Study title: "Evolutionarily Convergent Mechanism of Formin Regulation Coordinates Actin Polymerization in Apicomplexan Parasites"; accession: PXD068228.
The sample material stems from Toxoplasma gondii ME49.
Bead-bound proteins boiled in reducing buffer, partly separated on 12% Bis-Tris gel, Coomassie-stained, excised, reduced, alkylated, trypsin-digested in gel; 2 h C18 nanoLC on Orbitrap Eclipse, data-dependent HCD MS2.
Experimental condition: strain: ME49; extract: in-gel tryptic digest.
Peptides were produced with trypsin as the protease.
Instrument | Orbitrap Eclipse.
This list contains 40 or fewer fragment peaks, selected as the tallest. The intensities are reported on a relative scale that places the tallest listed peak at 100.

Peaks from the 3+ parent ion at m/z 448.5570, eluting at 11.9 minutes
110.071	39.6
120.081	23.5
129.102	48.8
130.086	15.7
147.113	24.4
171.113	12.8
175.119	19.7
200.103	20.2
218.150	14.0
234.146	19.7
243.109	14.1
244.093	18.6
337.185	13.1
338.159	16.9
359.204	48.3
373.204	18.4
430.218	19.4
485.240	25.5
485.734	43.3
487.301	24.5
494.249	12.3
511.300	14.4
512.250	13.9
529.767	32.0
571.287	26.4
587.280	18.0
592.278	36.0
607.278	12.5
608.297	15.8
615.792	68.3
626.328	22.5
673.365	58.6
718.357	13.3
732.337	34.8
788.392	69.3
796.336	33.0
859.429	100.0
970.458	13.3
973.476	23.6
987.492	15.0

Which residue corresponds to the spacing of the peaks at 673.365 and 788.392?
Gap 115.027: aspartate (D), residue mass 115.027.

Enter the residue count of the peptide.
13 amino acid residues.

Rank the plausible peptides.
IGDAQADGEKPSR
ID confidence: almost certain

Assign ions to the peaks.
175.119 is y1 | 359.204 is y3 | 487.301 is y4 | 673.365 is y6 | 337.185 is y6^2 | 788.392 is y7 | 859.429 is y8 | 430.218 is y8^2 | 987.492 is y9 | 494.249 is y9^2 | 529.767 is y10^2 | 587.280 is y11^2 | 615.792 is y12^2 | 171.113 is b2 | 485.240 is b5 | 970.458 is y9-NH3 | 485.734 is y9-NH3^2 | 607.278 is y12-NH3^2 | 200.103 is internal AQ | 244.093 is internal GDA
Likely also present: RKPEDFAEHSK (3+, m/z 448.56): 147.113 is y1 | 234.146 is y2 | 511.300 is b4 | 571.287 is y5 | 626.328 is b5 | 718.357 is y6 | 973.476 is b8